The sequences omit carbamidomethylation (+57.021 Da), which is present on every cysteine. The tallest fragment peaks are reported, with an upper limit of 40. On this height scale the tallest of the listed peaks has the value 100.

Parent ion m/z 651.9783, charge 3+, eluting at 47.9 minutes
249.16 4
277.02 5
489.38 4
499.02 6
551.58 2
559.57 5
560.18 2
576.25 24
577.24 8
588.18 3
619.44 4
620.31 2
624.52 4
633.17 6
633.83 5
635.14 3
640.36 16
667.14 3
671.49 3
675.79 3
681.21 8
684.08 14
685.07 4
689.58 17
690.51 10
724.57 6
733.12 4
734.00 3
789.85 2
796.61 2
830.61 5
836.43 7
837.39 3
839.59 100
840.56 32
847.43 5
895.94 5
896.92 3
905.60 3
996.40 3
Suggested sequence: YLSSHPCICFISIDNK, 0.99
Monoisotopic mass: 1952.9125 Da | Bonds covered: 9 of 15 | Observed mass: 1952.913 Da
Peak identities: 839.59 is y14 2+, 576.25 is y5, 689.58 is y6 or b11 2+, 684.08 is y11 2+, 681.21 is b11-H2O 2+ or b11-NH3 2+, 577.24 is y5 isotope, 836.43 is y7, 633.17 is b10 2+, 277.02 is b2, 847.43 is b14 2+, 249.16 is a2, 489.38 is y4, 588.18 is b5, 837.39 is y7 isotope, 996.40 is y8, 789.85 is b13 2+

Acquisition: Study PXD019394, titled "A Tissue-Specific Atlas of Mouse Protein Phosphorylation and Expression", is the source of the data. Biological source: Mus musculus. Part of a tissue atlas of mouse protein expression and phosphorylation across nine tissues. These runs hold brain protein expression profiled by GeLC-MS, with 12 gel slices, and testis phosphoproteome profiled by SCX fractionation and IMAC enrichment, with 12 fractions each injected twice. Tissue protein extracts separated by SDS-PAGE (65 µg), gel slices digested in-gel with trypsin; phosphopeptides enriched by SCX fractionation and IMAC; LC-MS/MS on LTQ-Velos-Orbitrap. The sample: run type: fraction series; material: testis; extract: phosphopeptides, SCX-IMAC enrichment; fraction: 11. Proteins were proteolysed with trypsin. Ions fragmented via CID. MS2 resolution: low (0.5 m/z tolerance).